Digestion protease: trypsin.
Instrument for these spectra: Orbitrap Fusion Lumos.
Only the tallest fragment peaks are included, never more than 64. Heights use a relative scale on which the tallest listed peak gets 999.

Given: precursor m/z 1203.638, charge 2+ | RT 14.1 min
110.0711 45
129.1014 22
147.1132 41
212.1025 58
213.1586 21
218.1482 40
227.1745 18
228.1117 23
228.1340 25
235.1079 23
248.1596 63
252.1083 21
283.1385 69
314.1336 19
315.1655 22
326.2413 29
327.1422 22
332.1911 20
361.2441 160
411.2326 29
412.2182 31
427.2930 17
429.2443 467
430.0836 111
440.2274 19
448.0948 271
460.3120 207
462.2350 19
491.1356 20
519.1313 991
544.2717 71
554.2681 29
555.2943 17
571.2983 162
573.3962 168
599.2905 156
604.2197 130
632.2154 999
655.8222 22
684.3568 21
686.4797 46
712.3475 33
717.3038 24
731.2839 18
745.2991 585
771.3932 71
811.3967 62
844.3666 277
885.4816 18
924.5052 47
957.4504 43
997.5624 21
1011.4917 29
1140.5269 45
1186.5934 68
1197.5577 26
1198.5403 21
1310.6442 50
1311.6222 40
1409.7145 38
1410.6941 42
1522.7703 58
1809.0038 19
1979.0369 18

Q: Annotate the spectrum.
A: 110.07 -> imm(H), 129.10 -> y1-H2O, 147.11 -> y1, 218.15 -> y2, 235.11 -> b2, 283.14 -> internal PNA, 314.13 -> internal PDT, 315.17 -> y3-NH3, 326.24 -> internal LVL, 332.19 -> y3, 411.23 -> y4-H2O, 412.22 -> y4-NH3, 429.24 -> y4, 462.24 -> b4, 544.27 -> y5, 571.30 -> a5, 599.29 -> b5, 655.82 -> b12++, 771.39 -> y7, 997.56 -> y9, 1011.49 -> b9, 1140.53 -> b10, 1197.56 -> b11, 1310.64 -> b12, 1409.71 -> b13, 1522.77 -> b14

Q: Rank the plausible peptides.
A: YALNHPDTVEGLVLINIDPNAK
Probability: 99%

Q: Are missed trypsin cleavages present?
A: Zero missed sites.

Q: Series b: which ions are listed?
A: b2, b4, b5, b9, b10, b11, b12, b13 and b14.

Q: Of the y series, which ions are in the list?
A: y1, y2, y3, y4, y5, y7 and y9.